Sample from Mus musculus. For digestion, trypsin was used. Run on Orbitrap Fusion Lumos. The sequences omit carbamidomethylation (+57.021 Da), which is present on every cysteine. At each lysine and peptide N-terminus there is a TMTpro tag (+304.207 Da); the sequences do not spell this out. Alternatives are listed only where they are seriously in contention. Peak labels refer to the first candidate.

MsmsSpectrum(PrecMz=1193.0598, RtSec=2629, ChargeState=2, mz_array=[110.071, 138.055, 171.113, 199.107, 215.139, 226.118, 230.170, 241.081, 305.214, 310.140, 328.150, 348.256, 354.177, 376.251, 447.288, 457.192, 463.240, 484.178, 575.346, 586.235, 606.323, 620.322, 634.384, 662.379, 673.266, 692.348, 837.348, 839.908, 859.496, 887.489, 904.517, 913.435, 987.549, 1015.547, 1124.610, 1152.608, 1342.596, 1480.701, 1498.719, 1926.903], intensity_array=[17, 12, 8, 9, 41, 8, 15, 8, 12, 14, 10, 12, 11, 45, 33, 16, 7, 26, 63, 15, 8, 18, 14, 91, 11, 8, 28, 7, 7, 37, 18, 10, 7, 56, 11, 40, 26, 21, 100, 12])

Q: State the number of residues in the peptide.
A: 20 residues long.

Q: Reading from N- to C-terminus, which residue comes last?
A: Valine, symbol V.

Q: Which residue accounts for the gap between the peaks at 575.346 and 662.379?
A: Between the peaks lies a gap of 87.033, matching serine (S), for which the residue mass is 87.032.

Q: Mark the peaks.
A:
215.14	y2 +PV
376.25	b1 +A
447.29	b2 +A
575.35	b3 +Q
662.38	b4 +S
887.49	b6 +PQ
1015.55	b7 +Q
1152.61	b8 +H
692.35	b11++ +SSG
1498.72	b12 +D
913.44	b15++ +PTE
1480.70	b12-H2O
839.91	b14-H2O++
348.26	a1
634.38	a4
859.50	a6
987.55	a7
1124.61	a8
171.11	int. PT-CO
199.11	int. PT
226.12	int. PQ
310.14	int. PTE-H2O
328.15	int. PTE
354.18	int. PQQ
457.19	int. PTEE
586.24	int. PTEEE
673.27	int. PTEEES
110.07	imm H
305.21	intact tag

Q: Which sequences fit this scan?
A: AAQSPQQHSSGDPTEEESPV
Reliability: firm, 99%

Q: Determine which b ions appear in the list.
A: b1, b2, b3, b4, b6, b7, b8, b11, b12 and b15.

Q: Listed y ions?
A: y2.